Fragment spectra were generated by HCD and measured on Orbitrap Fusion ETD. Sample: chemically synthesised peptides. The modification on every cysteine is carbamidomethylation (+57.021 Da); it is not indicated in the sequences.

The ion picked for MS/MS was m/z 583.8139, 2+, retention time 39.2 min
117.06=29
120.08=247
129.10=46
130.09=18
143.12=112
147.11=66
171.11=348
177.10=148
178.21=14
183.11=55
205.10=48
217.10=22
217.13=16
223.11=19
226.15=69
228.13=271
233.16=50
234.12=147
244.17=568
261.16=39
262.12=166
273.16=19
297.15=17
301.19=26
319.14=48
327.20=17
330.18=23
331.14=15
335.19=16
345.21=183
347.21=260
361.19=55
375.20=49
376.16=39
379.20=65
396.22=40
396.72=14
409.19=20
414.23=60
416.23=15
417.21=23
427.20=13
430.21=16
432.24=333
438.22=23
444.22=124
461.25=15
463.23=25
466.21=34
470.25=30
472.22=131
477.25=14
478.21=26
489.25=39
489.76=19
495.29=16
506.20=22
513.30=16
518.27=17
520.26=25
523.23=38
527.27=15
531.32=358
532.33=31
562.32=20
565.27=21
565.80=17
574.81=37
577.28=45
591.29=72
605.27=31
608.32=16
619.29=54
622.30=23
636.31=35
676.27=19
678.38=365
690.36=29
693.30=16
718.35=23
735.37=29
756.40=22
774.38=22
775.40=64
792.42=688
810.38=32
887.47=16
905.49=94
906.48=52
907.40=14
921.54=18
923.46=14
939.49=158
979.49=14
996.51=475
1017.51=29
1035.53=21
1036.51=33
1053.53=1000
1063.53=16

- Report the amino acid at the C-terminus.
  Lysine, K.

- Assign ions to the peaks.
  120.08 = immonium F; 129.10 = y1-H2O; 130.09 = y1-NH3; 143.12 = a2; 147.11 = y1; 171.11 = b2; 177.10 = int(GF-CO); 205.10 = int(GF); 226.15 = y2-H2O; 228.13 = b3; 234.12 = int(FN-CO); 244.17 = y2; 262.12 = int(FN); 319.14 = int(GFN); 327.20 = y3-H2O; 345.21 = y3; 347.21 = a4; 361.19 = int(NFV); 375.20 = b4; 376.16 = int(GGFN); 396.72 = y7^2; 409.19 = int(FNF); 414.23 = y4-H2O; 432.24 = y4; 461.25 = a5; 466.21 = int(GFNF); 470.25 = y8^2; 472.22 = b5-NH3; 489.25 = b5; 489.76 = y9-H2O^2; 513.30 = y5-H2O; 518.27 = y10-H2O^2; 527.27 = y10^2; 531.32 = y5; 532.33 = y5 M+1; 574.81 = parent-H2O^2; 619.29 = b6-NH3; 678.38 = y6; 718.35 = b7-NH3; 775.40 = y7-NH3; 792.42 = y7; 923.46 = b9; 939.49 = y8; 979.49 = y9-NH3; 996.51 = y9; 1035.53 = y10-H2O; 1036.51 = y10-NH3; 1053.53 = y10

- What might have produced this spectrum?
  {"LGGFNFVSTPK": "near certain"}

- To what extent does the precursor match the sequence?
  The theoretical value, m/z 583.8139, yields a relative error of +0.1 ppm.

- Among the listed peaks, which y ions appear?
  y1, y2, y3, y4, y5, y6, y7, y8, y9 and y10.